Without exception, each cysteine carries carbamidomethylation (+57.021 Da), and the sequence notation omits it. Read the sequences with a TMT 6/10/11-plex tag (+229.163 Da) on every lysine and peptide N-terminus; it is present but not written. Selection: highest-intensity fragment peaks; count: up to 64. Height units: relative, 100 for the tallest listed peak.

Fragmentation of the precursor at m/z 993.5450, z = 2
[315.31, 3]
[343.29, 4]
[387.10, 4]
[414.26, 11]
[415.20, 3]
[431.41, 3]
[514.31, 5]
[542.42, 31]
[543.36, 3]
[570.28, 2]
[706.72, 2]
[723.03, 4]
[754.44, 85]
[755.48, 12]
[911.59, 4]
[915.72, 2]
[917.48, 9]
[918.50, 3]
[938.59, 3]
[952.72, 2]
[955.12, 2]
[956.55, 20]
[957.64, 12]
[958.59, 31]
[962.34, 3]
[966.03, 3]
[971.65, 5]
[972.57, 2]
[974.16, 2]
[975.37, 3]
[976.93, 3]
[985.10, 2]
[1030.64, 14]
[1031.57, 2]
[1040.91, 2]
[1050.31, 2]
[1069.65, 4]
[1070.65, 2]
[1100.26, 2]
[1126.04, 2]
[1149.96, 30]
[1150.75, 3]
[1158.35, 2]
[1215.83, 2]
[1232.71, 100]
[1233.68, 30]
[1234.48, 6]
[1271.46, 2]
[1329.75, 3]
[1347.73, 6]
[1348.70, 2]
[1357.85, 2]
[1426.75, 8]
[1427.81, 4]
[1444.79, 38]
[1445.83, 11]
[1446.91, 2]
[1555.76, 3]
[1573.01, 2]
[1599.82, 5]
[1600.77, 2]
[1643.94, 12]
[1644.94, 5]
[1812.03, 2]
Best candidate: IAQPN[Deamidated]YIPTQQDVLR, probability 0.99
PTMs: deamidation on N5
Formula: C86[13C]4H145N22[15N]O27
Calculated mass: 1985.0785 Da
Error: -1.5 ppm
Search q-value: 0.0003
Protein: Guanine nucleotide-binding protein G(i) subunit alpha-1 (GNAI1, P63096)
Protein positions: 162-176
Species: Homo sapiens
Neutral mass: 1985.075 Da
Order taken from the database: P8-D12, V13-L14
Annotated peaks: 315.31 (a1); 343.29 (b1); 414.26 (b2); 415.20 (b2 isotope); 514.31 (a3); 542.42 (b3); 543.36 (b3 isotope); 723.03 (y12²⁺); 754.44 (b5); 755.48 (b5 isotope); 917.48 (b6); 918.50 (b6 isotope); 938.59 (y8-H2O); 956.55 (y8); 957.64 (y8 isotope); 1030.64 (b7); 1031.57 (b7 isotope); 1069.65 (y9); 1070.65 (y9 isotope); 1232.71 (y10); 1233.68 (y10 isotope); 1329.75 (y11-H2O); 1347.73 (y11); 1348.70 (y11 isotope); 1426.75 (y12-H2O); 1444.79 (y12); 1445.83 (y12 isotope); 1555.76 (y13-NH3); 1599.82 (b12); 1600.77 (b12 isotope); 1643.94 (y14); 1644.94 (y14 isotope); 1812.03 (b14)

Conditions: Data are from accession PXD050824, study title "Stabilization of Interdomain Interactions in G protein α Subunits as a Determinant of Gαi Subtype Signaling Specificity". The sample comes from Homo sapiens. The peptides result from digestion with trypsin. The mass spectrometer used was Orbitrap Fusion, with CID as the fragmentation method. Fragment m/z values are accurate only to about 0.5.